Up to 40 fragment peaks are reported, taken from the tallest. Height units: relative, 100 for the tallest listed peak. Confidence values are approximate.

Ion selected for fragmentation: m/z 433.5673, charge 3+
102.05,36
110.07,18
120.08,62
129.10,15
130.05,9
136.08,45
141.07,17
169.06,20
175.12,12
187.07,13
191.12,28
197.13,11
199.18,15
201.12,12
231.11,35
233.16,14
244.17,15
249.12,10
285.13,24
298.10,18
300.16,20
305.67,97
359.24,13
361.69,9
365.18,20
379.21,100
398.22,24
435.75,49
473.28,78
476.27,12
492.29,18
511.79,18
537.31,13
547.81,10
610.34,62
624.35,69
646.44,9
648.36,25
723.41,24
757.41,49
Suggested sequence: EGELIFHNLAR
Confidence: 90%
Close rivals: EFADLVSYARK (confidence 5%)
More than one sequence is compatible with the scan.
Mods: none | Calculated monoisotopic mass: 1297.6779 Da | Matched intensity: 61% | Neutral mass: 1297.680 Da | Order taken from the database: E1-G2, L9-A10
Fragment assignments, taking the likeliest candidate: 102.05: a1 | 110.07: immonium H | 120.08: immonium F | 169.06: b2-H2O | 175.12: y1 | 187.07: b2 | 285.13: internal-FH | 298.10: b3-H2O | 300.16: internal-GEL | 305.67: y5(2+) | 359.24: y3 | 379.21: y6(2+) | 435.75: y7(2+) | 473.28: y4 | 492.29: y8(2+) | 547.81: y9-H2O(2+) | 610.34: y5 | 757.41: y6

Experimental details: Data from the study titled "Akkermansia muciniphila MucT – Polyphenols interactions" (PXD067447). The sample is from Akkermansia muciniphila ATCC BAA-835. Sample conditions: strain: MucT (ATCC BAA-835); material: cells; medium: basal medium; treatment: vehicle control; time: 12 h. Digestion enzyme: trypsin. Acquisition: HCD on Orbitrap Exploris 480.